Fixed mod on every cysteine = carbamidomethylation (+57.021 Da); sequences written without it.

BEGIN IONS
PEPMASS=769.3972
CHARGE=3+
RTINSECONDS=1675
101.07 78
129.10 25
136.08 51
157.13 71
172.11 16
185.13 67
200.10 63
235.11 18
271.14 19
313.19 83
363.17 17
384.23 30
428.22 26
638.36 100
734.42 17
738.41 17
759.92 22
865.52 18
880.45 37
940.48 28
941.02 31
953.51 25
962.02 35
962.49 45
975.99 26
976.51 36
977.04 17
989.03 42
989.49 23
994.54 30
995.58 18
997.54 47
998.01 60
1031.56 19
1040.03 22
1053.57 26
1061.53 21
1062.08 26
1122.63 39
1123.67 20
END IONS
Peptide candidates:
- LAQAYYESTRKEN[Deamidated]LPISGHK (confidence 75%)
- LAQAYYESTR[Deamidated]KENLPISGHK (confidence 10%)
From protein: Filaggrin (FLG, P20930) | Protein positions: 81-100 | Species: Homo sapiens
Peak assignments, taking the likeliest candidate: 638.36 is y6, 313.19 is b3, 101.07 is imm Q, 157.13 is a2, 185.13 is b2, 136.08 is imm Y, 880.45 is y15^2+, 384.23 is b4, 428.22 is y4, 129.10 is y1-H2O, 1061.53 is y18^2+, 734.42 is y7-NH3

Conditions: The sample was prepared from Homo sapiens. The peptides result from digestion with trypsin. Fragmentation technique: HCD.